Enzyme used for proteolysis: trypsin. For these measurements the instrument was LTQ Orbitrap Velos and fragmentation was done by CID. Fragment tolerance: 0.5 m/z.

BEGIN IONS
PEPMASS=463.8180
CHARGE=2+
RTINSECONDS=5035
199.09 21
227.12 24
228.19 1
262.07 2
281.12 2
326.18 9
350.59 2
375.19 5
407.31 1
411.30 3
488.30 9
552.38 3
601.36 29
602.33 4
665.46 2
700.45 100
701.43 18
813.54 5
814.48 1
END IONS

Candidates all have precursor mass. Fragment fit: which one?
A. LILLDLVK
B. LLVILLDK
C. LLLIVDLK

Answer: B
Ion types: b and y; matched: 5 for A, 12 for B and 7 for C.

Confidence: 99%
Explained peaks:
199.09,a_2
227.12,b_2
262.07,y_2
326.18,b_3
350.59,y_6++
375.19,y_3
411.30,a_4
488.30,y_4
552.38,b_5
601.36,y_5
602.33,y_5 isotope
665.46,b_6
700.45,y_6
701.43,y_6 isotope
813.54,y_7
814.48,y_7 isotope